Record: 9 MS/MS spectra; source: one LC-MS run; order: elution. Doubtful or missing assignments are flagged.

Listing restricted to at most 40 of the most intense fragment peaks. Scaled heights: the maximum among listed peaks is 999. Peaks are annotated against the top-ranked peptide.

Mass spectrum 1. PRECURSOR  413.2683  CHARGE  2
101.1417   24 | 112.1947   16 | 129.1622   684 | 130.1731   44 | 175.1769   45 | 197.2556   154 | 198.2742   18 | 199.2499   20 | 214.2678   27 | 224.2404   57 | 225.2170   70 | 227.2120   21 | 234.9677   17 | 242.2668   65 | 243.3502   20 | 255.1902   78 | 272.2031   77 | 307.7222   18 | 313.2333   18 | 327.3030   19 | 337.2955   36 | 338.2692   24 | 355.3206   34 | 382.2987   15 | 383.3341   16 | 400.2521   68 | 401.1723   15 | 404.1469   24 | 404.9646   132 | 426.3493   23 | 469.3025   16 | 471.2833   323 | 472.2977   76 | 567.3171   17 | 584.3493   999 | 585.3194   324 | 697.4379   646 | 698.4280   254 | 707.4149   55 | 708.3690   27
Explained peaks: 584.3493: y5, 697.4379: y6 +L, 567.3171: y5-NH3
Ranking:
1. KLLAQPR (confidence 0.65)

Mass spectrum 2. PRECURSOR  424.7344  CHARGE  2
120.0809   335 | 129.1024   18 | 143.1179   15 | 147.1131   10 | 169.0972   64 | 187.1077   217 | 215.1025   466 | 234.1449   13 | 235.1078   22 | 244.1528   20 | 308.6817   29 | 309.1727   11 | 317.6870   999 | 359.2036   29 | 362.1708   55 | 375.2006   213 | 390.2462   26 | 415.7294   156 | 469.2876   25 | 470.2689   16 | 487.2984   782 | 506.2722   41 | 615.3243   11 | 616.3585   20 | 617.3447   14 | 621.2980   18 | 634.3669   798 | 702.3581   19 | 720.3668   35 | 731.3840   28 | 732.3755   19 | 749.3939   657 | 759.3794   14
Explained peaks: 147.1131: y1 +K, 234.1449: y2 +S, 390.2462: y3 +R, 487.2984: y4 +P, 244.1528: y4²⁺, 634.3669: y5 +F, 317.6870: y5²⁺, 749.3939: y6 +D, 375.2006: y6²⁺, 215.1025: b2 +VD, 362.1708: b3 +F, 615.3243: b5 +PR, 702.3581: b6 +S, 129.1024: y1-H2O, 469.2876: y4-H2O, 470.2689: y4-NH3, 616.3585: y5-H2O, 617.3447: y5-NH3, 308.6817: y5-H2O²⁺, 309.1727: y5-NH3²⁺, 731.3840: y6-H2O, 187.1077: a2, 415.7294: p-H2O²⁺, 120.0809: imm F
Ranking:
1. VDFPRSK (confidence 0.99)

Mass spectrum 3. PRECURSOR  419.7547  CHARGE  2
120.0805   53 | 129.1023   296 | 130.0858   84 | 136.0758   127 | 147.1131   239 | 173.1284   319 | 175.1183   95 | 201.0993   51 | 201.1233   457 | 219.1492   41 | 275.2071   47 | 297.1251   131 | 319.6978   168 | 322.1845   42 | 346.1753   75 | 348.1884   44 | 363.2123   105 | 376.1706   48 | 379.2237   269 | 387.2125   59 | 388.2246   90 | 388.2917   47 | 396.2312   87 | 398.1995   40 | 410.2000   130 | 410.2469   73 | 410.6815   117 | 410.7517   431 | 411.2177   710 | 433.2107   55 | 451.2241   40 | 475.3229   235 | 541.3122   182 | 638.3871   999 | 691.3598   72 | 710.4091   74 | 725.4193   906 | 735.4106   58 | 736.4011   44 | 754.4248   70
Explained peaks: 147.1131: y1 +K, 275.2071: y2 +K, 388.2917: y3 +L, 475.3229: y4 +S, 638.3871: y5 +Y, 319.6978: y5²⁺, 725.4193: y6 +S, 363.2123: y6²⁺, 201.1233: b2 +LS, 451.2241: b4 +YS, 129.1023: y1-H2O, 130.0858: y1-NH3, 346.1753: b3-H2O, 433.2107: b4-H2O, 173.1284: a2, 410.7517: p-H2O²⁺, 136.0758: imm Y
Ranking:
1. LSYSLKK (confidence 0.99)

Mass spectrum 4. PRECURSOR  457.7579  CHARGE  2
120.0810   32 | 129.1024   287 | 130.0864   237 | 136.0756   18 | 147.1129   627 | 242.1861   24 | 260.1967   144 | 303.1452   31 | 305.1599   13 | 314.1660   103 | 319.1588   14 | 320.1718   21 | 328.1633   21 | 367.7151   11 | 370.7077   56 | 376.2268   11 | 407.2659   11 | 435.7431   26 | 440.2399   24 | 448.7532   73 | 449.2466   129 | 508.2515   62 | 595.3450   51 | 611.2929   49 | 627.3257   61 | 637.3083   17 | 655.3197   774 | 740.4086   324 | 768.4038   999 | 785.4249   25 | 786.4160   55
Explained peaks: 147.1129: y1 +K, 260.1967: y2 +I, 407.2659: y3 +F, 595.3450: y5 +ST, 376.2268: y6²⁺ +R, 320.1718: b2 +YR, 508.2515: b4 +ST, 655.3197: b5 +F, 328.1633: b5²⁺, 768.4038: b6 +I, 129.1024: y1-H2O, 130.0864: y1-NH3, 242.1861: y2-H2O, 367.7151: y6-NH3²⁺, 303.1452: b2-NH3, 637.3083: b5-H2O, 319.1588: b5-H2O²⁺, 627.3257: a5, 740.4086: a6, 448.7532: p-H2O²⁺, 449.2466: p-NH3²⁺, 120.0810: imm F, 136.0756: imm Y
Ranking:
1. YRSTFIK (confidence 0.98)

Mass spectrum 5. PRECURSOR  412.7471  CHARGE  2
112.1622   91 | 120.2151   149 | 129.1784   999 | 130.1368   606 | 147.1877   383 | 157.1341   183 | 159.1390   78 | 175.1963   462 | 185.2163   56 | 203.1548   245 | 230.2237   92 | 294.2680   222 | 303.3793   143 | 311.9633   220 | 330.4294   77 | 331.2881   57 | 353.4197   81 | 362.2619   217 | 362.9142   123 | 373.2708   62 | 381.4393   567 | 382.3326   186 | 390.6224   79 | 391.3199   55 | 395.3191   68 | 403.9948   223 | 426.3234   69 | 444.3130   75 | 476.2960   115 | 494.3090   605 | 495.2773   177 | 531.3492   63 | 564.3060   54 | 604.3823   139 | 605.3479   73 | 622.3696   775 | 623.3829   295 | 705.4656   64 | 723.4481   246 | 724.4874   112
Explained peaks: 723.4481: y6, 476.2960: y4-H2O, 604.3823: y5-H2O
Ranking:
1. TTKLSFK (confidence 0.60)

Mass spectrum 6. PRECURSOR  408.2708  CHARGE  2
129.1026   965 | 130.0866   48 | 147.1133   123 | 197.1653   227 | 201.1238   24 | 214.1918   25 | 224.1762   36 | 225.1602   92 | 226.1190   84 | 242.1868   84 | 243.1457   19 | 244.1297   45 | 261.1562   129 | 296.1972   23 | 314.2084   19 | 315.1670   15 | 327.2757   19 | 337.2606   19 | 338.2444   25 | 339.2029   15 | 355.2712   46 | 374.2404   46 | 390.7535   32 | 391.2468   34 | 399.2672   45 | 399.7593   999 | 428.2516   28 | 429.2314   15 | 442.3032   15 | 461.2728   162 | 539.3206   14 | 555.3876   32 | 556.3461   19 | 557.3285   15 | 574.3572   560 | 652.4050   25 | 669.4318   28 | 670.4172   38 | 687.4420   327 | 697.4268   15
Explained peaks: 147.1133: y1 +K, 261.1562: y2 +N, 374.2404: y3 +L, 461.2728: y4 +S, 574.3572: y5 +L, 687.4420: y6 +I, 242.1868: b2 +KI, 355.2712: b3 +L, 442.3032: b4 +S, 555.3876: b5 +L, 669.4318: b6 +N, 129.1026: y1-H2O, 130.0866: y1-NH3, 243.1457: y2-H2O, 244.1297: y2-NH3, 556.3461: y5-H2O, 557.3285: y5-NH3, 670.4172: y6-NH3, 224.1762: b2-H2O, 225.1602: b2-NH3, 337.2606: b3-H2O, 338.2444: b3-NH3, 652.4050: b6-NH3, 214.1918: a2, 327.2757: a3, 399.2672: p-H2O²⁺, 399.7593: p-NH3²⁺, 201.1238: internal-LS, 296.1972: internal-ILS-H2O, 314.2084: internal-ILS, 315.1670: internal-SLN, 428.2516: internal-LSLN
Ranking:
1. KILSLNK (confidence 0.99)

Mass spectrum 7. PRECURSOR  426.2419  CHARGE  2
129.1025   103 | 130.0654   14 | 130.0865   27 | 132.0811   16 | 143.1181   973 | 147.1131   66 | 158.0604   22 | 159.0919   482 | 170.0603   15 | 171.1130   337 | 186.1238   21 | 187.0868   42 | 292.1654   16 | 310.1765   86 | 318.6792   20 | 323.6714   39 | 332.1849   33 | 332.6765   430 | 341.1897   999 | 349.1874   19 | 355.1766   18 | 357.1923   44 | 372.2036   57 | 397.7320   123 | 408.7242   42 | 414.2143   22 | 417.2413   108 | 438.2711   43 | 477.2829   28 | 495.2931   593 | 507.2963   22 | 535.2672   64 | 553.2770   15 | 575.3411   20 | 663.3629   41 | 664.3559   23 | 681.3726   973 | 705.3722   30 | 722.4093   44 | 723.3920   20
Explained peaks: 147.1131: y1 +K, 310.1765: y2 +Y, 438.2711: y3 +K, 495.2931: y4 +G, 681.3726: y5 +W, 341.1897: y5²⁺, 397.7320: y6²⁺ +L, 171.1130: b2 +GL, 357.1923: b3 +W, 414.2143: b4 +G, 705.3722: b6 +KY, 129.1025: y1-H2O, 130.0865: y1-NH3, 292.1654: y2-H2O, 477.2829: y4-H2O, 332.6765: y5-NH3²⁺, 143.1181: a2, 417.2413: p-H2O²⁺, 186.1238: internal-GK, 349.1874: internal-GKY, 372.2036: internal-WGK, 535.2672: internal-WGKY, 159.0919: imm W
Ranking:
1. GLWGKYK (confidence 0.99)

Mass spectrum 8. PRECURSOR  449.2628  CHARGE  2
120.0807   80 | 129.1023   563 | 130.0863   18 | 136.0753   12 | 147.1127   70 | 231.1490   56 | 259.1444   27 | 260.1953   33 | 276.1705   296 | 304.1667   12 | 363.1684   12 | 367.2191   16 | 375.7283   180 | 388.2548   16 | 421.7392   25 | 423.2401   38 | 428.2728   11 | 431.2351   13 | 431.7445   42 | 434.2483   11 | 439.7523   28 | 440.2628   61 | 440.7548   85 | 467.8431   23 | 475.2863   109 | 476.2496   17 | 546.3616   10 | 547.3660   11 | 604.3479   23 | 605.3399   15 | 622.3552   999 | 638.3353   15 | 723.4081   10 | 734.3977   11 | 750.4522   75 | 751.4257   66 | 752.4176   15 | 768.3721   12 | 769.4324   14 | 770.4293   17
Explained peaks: 147.1127: y1 +K, 260.1953: y2 +L, 388.2548: y3 +Q, 475.2863: y4 +S, 622.3552: y5 +F, 750.4522: y6 +K, 375.7283: y6²⁺, 276.1705: b2 +FK, 423.2401: b3 +F, 638.3353: b5 +SQ, 129.1023: y1-H2O, 130.0863: y1-NH3, 604.3479: y5-H2O, 367.2191: y6-NH3²⁺, 259.1444: b2-NH3, 440.2628: p-H2O²⁺, 440.7548: p-NH3²⁺, 363.1684: internal-FSQ, 476.2496: internal-FSQL, 120.0807: imm F
Ranking:
1. FKFSQLK (confidence 0.99)

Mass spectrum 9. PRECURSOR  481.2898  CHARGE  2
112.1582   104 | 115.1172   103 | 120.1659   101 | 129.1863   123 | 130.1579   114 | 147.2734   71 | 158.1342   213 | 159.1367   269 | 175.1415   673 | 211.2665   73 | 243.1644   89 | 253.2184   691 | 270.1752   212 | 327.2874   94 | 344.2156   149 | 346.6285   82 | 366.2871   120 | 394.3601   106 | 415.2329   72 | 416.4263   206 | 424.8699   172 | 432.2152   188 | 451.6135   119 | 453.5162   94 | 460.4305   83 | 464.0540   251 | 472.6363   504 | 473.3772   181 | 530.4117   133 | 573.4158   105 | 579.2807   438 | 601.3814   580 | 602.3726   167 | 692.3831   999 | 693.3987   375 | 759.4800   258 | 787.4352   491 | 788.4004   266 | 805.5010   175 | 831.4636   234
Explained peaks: 692.3831: y5, 601.3814: b5, 831.4636: y6-NH3
Ranking:
1. LRLFAWR (confidence 0.85)

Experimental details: Sample details: run type: standard. For these spectra the fragmentation method was HCD. These are synthetic peptides, not a digest.